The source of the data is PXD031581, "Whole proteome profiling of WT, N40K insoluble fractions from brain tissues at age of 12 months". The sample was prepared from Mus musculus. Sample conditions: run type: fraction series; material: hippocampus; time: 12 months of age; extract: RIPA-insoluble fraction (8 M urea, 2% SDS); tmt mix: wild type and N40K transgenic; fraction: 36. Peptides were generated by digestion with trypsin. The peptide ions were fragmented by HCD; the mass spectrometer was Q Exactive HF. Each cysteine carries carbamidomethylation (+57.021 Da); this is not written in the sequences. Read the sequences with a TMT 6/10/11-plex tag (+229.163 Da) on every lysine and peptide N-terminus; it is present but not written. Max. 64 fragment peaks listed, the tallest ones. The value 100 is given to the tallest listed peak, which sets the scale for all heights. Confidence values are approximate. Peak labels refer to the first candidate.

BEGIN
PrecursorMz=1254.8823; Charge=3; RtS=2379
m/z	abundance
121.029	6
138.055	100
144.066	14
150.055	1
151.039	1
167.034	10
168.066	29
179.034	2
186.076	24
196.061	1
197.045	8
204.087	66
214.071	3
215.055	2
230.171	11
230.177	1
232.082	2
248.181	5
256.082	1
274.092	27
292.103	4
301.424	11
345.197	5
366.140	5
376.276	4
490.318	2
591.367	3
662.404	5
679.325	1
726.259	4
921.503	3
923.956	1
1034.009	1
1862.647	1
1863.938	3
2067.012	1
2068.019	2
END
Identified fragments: 376.276 is y1 +K, 490.318 is y2 +N, 591.367 is y3 +T, 662.404 is y4 +A, 921.503 is y6 +CV, 345.197 is b1 +D, 679.325 is b4 +YGN, 138.055 is HexNAc fragment oxonium, 144.066 is HexNAc fragment oxonium, 168.066 is HexNAc-2H2O oxonium, 186.076 is HexNAc-H2O oxonium, 204.087 is HexNAc oxonium, 366.140 is HexHexNAc oxonium, 1034.009 is Y1^2, 1863.938 is Y0, 2067.012 is Y1, 230.171 is whole tag, 2068.019 is Y1 isotope
Best candidate: DYGNYTCVATNK carrying about 1899 Da of N-glycan of unsettled composition
Conf.: 0.90
Other contenders: none found
Measured neutral mass: 3761.625 Da